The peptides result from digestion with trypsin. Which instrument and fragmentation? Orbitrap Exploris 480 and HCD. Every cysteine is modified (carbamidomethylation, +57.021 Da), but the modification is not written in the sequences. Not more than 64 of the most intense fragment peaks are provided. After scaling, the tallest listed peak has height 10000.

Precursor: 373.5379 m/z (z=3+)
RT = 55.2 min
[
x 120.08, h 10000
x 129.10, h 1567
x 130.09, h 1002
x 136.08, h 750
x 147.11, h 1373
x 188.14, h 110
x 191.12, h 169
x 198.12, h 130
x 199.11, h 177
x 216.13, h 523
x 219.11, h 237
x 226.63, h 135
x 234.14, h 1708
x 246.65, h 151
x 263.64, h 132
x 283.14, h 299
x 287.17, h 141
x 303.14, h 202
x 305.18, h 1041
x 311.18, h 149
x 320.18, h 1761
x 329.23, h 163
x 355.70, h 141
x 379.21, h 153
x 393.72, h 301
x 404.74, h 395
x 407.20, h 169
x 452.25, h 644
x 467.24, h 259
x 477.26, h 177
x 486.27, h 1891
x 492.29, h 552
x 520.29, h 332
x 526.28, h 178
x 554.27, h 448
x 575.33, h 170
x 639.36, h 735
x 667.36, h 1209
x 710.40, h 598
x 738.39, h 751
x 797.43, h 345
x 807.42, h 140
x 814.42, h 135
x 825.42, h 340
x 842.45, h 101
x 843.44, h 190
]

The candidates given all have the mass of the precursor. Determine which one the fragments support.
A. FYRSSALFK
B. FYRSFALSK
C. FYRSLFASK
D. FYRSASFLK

Answer: C (FYRSLFASK).

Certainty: near certain, 99%
Identified fragments: {"y1": 147.11, "y2": 234.14, "y3": 305.18, "y4": 452.25, "y4^2": 226.63, "y7^2": 404.74, "y8^2": 486.27, "b3": 467.24, "b4": 554.27, "b5": 667.36, "b6": 814.42, "y1-H2O": 129.10, "y1-NH3": 130.09, "y2-H2O": 216.13, "y3-H2O": 287.17, "y8-H2O^2": 477.26, "a2": 283.14, "a4": 526.28, "a5": 639.36, "internal FA-CO": 191.12, "internal FA": 219.11, "internal YRS": 407.20, "internal YRSL": 520.29, "immonium F": 120.08, "immonium Y": 136.08}